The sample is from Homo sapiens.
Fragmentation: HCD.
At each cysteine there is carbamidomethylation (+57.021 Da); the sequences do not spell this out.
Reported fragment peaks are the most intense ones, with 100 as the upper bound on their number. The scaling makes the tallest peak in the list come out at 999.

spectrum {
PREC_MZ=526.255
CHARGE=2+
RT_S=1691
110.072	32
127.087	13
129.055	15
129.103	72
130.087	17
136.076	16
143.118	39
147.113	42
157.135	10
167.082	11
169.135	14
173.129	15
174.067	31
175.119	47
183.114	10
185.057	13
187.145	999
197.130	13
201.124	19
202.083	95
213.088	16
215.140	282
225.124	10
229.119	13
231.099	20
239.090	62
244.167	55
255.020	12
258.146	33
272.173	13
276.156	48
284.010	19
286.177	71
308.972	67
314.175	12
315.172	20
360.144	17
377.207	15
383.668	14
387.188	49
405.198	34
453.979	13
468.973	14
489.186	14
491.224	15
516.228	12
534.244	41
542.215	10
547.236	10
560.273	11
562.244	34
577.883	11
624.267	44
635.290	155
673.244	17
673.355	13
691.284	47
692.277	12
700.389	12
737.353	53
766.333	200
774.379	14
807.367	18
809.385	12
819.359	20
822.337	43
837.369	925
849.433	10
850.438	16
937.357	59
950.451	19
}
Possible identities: {"TLAMTEEEK": "99%"}
Mods: none
Molecular formula: C43H74N10O18S
Theoretical neutral mass: 1050.4903 Da
Share of listed intensity explained: 73%
Precursor neutral mass: 1050.495 Da
Residues the ladder does not order: none
Peak annotations:
- 129.103: y(1)-H2O
- 130.087: y(1)-NH3
- 147.113: y(1)
- 187.145: a(2)
- 197.130: b(2)-H2O
- 213.088: internal TE-H2O
- 215.140: b(2)
- 231.099: internal TE
- 258.146: y(2)-H2O
- 276.156: y(2)
- 286.177: b(3)
- 360.144: internal TEE
- 383.668: y(6)²⁺
- 387.188: y(3)-H2O
- 405.198: y(3)
- 489.186: internal TEEE
- 516.228: y(4)-H2O
- 534.244: y(4)
- 635.290: y(5)
- 766.333: y(6)
- 819.359: y(7)-H2O
- 837.369: y(7)
- 950.451: y(8)